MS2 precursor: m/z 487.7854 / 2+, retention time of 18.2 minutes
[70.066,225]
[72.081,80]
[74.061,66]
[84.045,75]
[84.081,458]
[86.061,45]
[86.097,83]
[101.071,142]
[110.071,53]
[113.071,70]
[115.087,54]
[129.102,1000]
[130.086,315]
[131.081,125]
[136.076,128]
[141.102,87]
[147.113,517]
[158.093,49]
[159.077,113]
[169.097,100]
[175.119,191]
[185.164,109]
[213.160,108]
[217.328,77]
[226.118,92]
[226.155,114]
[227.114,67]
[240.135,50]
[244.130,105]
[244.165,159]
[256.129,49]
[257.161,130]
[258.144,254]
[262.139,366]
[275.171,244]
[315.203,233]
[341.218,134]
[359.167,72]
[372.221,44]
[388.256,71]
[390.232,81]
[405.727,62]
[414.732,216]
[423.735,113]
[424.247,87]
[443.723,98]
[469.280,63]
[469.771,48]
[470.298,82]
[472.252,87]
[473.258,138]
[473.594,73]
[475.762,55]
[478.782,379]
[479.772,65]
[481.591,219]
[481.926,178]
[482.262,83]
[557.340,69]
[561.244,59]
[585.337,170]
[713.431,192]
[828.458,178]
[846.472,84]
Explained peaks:
147.113,y1
262.139,y2
390.232,y3
359.167,b3
472.252,b4
585.337,b5
713.431,b6
828.458,b7
414.732,b7^2
129.102,y1-H2O
130.086,y1-NH3
244.130,y2-H2O
372.221,y3-H2O
227.114,b2-NH3
405.727,b7-H2O^2
557.340,a5
478.782,prec-H2O^2
470.298,internal DLIK
84.081,imm. K-NH3
86.097,imm. L/I
Likeliest peptide: SRDLIKDK
Reliability: 0.98
Error: +0.6 ppm
Share of listed intensity explained: 49%
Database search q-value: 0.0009
Protein match: Ataxin-2 (Atxn2, O70305)
Taxon: Mus musculus
Precursor neutral mass: 973.556 Da
Residues whose order the peaks leave open: S1-D3

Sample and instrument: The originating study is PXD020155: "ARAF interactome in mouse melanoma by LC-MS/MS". Source species: Mus musculus. Sample details: strain: NRAS-mutated mouse melanoma cells; material: cultured melanoma cells; medium: HAM F-12 with 10% fetal bovine serum; extract: anti-ARAF immunoprecipitation, on-bead tryptic digest. For digestion, trypsin was used. Acquired on Q Exactive HF-X with HCD.